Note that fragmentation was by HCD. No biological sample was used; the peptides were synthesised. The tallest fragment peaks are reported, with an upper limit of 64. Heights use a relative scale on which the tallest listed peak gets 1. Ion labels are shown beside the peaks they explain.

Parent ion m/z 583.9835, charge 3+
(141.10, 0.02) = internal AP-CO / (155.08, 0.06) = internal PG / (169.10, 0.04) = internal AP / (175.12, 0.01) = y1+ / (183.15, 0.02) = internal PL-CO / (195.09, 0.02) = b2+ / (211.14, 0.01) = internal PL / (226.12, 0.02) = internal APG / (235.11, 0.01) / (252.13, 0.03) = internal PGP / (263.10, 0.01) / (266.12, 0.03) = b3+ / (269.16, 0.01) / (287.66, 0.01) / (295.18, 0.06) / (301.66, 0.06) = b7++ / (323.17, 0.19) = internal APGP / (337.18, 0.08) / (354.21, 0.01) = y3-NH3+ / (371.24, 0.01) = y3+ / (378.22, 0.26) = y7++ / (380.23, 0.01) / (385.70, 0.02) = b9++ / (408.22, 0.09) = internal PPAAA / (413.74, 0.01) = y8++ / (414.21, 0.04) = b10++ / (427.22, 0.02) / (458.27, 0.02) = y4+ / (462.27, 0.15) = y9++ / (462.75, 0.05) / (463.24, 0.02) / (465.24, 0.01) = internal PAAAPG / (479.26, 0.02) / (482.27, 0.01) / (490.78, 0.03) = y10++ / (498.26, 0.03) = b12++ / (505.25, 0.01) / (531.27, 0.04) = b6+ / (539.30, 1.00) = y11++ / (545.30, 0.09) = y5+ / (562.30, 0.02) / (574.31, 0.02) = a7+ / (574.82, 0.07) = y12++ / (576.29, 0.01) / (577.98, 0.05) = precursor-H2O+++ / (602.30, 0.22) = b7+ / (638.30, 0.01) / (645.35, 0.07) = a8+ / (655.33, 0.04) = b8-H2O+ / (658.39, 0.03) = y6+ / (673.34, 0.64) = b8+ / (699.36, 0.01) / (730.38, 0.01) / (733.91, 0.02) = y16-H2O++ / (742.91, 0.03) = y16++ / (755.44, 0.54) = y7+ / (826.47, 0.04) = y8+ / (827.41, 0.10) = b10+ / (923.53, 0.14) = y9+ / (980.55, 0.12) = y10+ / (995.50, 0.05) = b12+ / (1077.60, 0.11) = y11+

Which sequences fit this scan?
* GHAPPAAAPGPAPLSSPVR 99%

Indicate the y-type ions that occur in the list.
y1, y3, y4, y5, y6, y7, y8, y9, y10, y11, y12 and y16.